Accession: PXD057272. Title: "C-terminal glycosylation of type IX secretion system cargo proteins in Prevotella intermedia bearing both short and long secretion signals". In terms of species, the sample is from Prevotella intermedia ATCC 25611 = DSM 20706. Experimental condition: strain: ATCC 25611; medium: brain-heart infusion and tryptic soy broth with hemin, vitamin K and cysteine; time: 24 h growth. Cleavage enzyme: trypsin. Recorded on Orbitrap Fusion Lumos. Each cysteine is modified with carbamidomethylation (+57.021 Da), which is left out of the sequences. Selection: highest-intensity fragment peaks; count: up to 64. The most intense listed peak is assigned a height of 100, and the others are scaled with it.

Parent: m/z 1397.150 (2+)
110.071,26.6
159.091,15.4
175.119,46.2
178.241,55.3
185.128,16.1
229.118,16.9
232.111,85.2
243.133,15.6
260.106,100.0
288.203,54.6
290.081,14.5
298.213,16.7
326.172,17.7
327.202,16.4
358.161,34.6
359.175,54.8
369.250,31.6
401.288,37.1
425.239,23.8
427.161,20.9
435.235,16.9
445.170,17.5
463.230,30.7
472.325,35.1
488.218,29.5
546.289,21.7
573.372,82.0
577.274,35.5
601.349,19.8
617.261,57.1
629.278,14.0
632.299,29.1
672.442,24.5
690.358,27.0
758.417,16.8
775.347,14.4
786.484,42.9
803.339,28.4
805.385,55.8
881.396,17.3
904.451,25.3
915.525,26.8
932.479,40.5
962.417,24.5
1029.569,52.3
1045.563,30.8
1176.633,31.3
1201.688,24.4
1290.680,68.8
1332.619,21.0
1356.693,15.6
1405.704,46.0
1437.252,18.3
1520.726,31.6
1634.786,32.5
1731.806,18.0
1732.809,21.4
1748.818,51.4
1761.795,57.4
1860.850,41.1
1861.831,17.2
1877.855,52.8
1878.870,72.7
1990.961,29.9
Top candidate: CVVEEWIENNDDNFNENVTALLR
Reliability: 90%
Not ruled out: nothing close
Molecular formula: C119H181N33O43S; Calculated monoisotopic mass: 2792.2712 Da; Bonds covered: 21 of 22; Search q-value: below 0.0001; Measured neutral mass: 2792.285 Da
Peaks accounted for: 159.091 imm. W, 175.119 y1, 185.128 internal AL, 229.118 internal VE, 232.111 a2, 243.133 internal IE, 260.106 b2, 288.203 y2, 298.213 internal ALL, 358.161 internal VEE, 359.175 b3, 401.288 y3, 427.161 internal EEW-H2O, 445.170 internal EEW, 472.325 y4, 488.218 b4, 573.372 y5, 617.261 b5, 672.442 y6, 775.347 a6, 786.484 y7, 803.339 b6, 915.525 y8, 1029.569 y9, 1176.633 y10, 1290.680 y11, 1405.704 y12, 1520.726 y13, 1634.786 y14, 1731.806 y15-NH3, 1732.809 y15-NH3 isotope, 1748.818 y15, 1860.850 y16-NH3, 1877.855 y16, 1878.870 y16 isotope, 1990.961 y17